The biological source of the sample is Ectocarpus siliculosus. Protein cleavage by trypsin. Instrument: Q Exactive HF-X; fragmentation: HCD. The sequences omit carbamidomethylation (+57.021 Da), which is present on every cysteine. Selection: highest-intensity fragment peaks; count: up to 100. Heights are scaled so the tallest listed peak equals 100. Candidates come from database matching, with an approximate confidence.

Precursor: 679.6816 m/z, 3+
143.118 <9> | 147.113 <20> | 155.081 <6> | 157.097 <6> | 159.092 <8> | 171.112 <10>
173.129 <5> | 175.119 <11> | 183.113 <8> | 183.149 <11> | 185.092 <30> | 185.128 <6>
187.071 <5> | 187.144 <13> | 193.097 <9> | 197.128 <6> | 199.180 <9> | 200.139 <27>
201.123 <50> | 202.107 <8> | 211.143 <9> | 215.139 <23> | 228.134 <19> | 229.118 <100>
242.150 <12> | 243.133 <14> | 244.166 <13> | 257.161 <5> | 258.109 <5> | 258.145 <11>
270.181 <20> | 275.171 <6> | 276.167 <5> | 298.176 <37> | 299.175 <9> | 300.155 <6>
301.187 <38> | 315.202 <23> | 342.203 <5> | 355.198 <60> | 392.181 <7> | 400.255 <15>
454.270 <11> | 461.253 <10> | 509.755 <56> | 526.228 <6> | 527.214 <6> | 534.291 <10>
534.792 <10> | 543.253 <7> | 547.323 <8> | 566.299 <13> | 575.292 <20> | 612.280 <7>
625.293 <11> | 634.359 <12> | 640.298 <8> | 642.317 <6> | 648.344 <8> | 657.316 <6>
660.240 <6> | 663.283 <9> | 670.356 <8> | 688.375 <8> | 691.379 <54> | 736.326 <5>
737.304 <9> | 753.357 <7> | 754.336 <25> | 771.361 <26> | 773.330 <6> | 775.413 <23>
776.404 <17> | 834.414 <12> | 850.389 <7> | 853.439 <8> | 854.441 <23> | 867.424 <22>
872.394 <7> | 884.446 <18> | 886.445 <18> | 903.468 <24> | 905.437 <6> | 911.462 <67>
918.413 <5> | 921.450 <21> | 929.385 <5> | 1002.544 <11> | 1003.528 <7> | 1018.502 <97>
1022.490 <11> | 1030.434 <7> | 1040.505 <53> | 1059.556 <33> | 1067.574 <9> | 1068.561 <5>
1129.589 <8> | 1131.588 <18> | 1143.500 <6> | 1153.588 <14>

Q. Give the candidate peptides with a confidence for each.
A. NLGNSGVEIIEGYGSFVGPK (confidence 0.99)

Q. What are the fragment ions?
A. 147.113 -> y1; 200.139 -> a2; 228.134 -> b2; 244.166 -> y2; 257.161 -> a3; 300.155 -> int(IEG); 301.187 -> y3; 342.203 -> int(VEI); 400.255 -> y4; 526.228 -> b6-NH3; 543.253 -> b6; 547.323 -> y5; 625.293 -> b7-NH3; 634.359 -> y6; 642.317 -> b7; 691.379 -> y7; 753.357 -> b8-H2O; 754.336 -> b8-NH3; 771.361 -> b8; 776.404 -> y15 2+; 854.441 -> y8; 867.424 -> b9-NH3; 884.446 -> b9; 911.462 -> y9; 1022.490 -> y10-H2O; 1040.505 -> y10; 1153.588 -> y11